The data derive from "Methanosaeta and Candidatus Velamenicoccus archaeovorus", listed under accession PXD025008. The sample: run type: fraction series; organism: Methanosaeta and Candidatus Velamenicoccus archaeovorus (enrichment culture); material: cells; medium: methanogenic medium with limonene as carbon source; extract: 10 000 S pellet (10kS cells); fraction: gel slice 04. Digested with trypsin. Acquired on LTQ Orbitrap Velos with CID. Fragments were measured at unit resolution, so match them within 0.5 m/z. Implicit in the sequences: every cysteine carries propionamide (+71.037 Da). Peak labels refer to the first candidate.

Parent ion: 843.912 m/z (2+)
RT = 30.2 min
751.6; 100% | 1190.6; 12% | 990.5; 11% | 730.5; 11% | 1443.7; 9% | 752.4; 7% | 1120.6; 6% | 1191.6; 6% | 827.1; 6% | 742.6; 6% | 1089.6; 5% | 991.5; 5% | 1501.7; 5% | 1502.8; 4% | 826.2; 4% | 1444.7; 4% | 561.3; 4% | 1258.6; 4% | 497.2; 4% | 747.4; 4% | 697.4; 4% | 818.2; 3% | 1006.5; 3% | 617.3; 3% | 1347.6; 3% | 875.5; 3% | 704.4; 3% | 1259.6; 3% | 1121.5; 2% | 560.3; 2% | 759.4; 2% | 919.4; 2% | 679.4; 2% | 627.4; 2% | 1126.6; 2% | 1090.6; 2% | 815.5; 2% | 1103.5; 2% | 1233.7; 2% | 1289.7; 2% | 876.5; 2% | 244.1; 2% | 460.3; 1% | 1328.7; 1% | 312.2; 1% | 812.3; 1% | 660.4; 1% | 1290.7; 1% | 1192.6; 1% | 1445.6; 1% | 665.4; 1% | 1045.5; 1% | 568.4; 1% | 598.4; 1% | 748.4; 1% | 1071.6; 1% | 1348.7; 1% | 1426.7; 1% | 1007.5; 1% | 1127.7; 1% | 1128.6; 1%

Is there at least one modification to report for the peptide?
No, nothing to report.

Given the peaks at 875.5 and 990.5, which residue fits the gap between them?
The gap is 115.0, which matches aspartate (D), residue mass 115.0.

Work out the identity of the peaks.
244.1	y2
460.3	y4
561.3	y5
747.4	y7
875.5	y8
990.5	y9
1089.6	y10
1190.6	y11
1501.7	y14
751.6	y14^2
497.2	b5
697.4	b7
1126.6	b11
1328.7	b13
1443.7	b14
730.5	y7-NH3
679.4	b7-H2O
748.4	y7+i
876.5	y8+i
991.5	y9+i
1090.6	y10+i
1127.7	b11+i
1191.6	y11+i
1444.7	b14+i
1502.8	y14+i

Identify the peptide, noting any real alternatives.
GQPDVTVDQSVTTDPK - almost certain, 99%

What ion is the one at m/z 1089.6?
m/z 1089.6 corresponds to y10, i.e. the last 10 residues (VDQSVTTDPK), charge 1+.

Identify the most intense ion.
For m/z 751.6, the assignment is y14^2: the last 14 residues (PDVTVDQSVTTDPK), charge 2+.

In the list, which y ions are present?
y2, y4, y5, y7, y8, y9, y10, y11 and y14.